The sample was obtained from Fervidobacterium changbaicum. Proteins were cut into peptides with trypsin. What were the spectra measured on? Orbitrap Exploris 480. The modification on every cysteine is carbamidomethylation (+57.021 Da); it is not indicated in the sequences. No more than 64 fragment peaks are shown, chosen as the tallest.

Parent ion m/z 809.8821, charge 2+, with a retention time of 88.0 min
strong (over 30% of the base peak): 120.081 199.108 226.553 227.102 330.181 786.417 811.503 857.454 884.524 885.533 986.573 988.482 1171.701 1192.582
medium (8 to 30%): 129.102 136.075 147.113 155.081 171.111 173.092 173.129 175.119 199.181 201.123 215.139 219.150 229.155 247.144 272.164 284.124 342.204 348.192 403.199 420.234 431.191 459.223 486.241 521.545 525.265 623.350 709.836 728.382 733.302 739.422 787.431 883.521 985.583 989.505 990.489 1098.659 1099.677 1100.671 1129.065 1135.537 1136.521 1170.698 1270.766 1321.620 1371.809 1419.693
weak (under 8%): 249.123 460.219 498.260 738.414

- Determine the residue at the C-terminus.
  Residue: arginine (R).

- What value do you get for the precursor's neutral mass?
  1617.750 Da, calculated as (m/z − 1.00728) × 2.

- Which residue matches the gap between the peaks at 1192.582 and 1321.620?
  They sit 129.038 apart, and that matches glutamate (E) (residue mass 129.043).

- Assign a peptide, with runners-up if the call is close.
  EAPEGFMAYYTALR, 0.99

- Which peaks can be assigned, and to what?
  Imm-F: 120.081
Imm-Y: 136.075
a2: 173.092
y1: 175.119
internal PEG: 284.124
internal PEGF: 431.191
y8-NH3++: 486.241
y5: 623.350
y12++: 709.836
y6: 786.417
y7: 857.454
y8: 988.482
y10: 1192.582
y11: 1321.620